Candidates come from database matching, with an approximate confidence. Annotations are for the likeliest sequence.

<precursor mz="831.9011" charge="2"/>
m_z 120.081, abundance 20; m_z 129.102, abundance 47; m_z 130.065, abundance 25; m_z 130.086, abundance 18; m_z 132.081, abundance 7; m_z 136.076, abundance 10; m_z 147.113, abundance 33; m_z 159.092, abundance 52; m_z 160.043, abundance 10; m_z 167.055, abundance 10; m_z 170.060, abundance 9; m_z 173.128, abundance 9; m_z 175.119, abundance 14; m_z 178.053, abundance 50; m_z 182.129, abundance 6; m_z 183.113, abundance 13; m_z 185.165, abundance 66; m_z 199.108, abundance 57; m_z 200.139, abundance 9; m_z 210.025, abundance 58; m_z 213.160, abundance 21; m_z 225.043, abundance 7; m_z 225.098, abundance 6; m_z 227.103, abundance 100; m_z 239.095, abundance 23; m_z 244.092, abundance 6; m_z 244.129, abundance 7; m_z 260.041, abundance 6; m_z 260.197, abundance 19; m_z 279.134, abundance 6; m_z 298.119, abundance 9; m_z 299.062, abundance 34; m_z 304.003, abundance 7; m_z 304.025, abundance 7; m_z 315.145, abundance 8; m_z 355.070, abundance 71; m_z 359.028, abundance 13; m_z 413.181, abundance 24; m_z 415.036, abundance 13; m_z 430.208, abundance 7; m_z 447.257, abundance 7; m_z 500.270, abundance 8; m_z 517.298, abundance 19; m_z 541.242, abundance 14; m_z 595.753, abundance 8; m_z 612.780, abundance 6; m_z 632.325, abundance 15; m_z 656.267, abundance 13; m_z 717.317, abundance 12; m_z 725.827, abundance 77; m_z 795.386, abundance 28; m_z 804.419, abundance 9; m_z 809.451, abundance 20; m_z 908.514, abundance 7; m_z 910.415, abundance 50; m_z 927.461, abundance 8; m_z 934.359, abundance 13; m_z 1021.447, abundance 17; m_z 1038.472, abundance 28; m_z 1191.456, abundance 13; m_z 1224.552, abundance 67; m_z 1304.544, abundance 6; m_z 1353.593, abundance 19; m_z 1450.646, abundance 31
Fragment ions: {"147.113": "y1", "260.197": "y2", "517.298": "y4", "632.325": "y5", "795.386": "y6", "910.415": "y7", "1038.472": "y8", "1224.552": "y9", "612.780": "y9++", "1353.593": "y10", "1450.646": "y11", "725.827": "y11++", "213.160": "b2", "129.102": "y1-H2O", "130.086": "y1-NH3", "500.270": "y4-NH3", "1021.447": "y8-NH3", "717.317": "y11-NH3++", "185.165": "a2", "199.108": "internal PE-CO", "227.103": "internal PE", "244.092": "internal QD", "315.145": "internal WQ", "413.181": "internal PEW", "541.242": "internal PEWQ", "656.267": "internal PEWQD", "136.076": "immonium Y", "159.092": "immonium W"}
Leading candidate: IVPEWQDYDQEIK
Reliability: fairly confident, 90%
Modified residues: none; Chemical formula: C76H111N17O25; Calculated mass: 1661.7937 Da; Precursor error: -3.6 ppm; Explained intensity: 61%; Cleavages seen: 10 of 12; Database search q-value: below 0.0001; Organism: Homo sapiens; Precursor neutral mass: 1661.788 Da; Order not fixed by the main ion series: I1-V2, Q10-E11

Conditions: In terms of species, the sample is from Homo sapiens. Experimental condition: material: oocyte (single cell); time: metaphase II; treatment: in vitro maturation. The digestion used trypsin. Spectra from Q Exactive HF, fragmentation method HCD.